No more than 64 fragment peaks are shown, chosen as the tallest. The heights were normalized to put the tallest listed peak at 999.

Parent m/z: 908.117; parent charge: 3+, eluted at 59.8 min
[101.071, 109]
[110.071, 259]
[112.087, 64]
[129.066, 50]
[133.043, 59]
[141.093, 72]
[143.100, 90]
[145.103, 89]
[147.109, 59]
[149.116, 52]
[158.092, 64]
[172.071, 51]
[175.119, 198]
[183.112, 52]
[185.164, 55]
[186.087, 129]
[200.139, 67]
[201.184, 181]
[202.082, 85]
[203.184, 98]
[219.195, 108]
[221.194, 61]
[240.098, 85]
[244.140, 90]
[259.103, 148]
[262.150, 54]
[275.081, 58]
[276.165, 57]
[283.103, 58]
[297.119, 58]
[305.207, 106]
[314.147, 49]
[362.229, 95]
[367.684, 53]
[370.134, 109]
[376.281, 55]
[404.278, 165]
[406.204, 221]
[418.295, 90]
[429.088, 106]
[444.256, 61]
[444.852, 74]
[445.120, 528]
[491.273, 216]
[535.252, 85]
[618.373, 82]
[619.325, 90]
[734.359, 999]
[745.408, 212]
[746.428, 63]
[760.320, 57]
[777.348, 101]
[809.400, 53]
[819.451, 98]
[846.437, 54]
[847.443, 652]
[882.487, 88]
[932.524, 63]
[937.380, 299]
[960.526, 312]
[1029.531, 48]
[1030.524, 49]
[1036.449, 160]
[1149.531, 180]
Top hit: [+304.2054]-GEQDLISNGQQVLVC[+57.0215]NQEGSSR
Confidence: 0.99
Close rivals: n/a
Chemical formula: C103[13C]7H184N35[15N]O42S
Calculated monoisotopic mass: 2721.3295 Da
Explained intensity: 59%
Bonds covered: 14 of 21
Fragment ions:
ion	m/z
immonium Q	101.071
immonium R-17	112.087
immonium C(cam)	133.043
y1-17	158.092
internal-NG	172.071
y1	175.119
internal-GQ	186.087
internal-SN	202.082
y2-18	244.140
internal-SNG	259.103
y2	262.150
internal-C[+57.0215]N	275.081
cleaved tag	305.207
internal-GQQ	314.147
b1	362.229
y4	406.204
b2	491.273
y5	535.252
b3	619.325
b4	734.359
y7-17	760.320
y7	777.348
a5	819.451
b5	847.443
a6	932.524
y8	937.380
b6	960.526
b7-17	1030.524
y9	1036.449
y10	1149.531

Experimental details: The origin of the sample is Rattus rattus. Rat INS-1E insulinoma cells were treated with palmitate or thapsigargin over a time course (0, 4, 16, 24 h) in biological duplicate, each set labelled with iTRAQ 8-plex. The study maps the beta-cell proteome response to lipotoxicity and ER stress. Conditions of this sample: material: INS-1E insulinoma cells; strain: INS-1E. The enzyme used for digestion was trypsin. Note that the data were acquired on LTQ Orbitrap Velos with HCD fragmentation.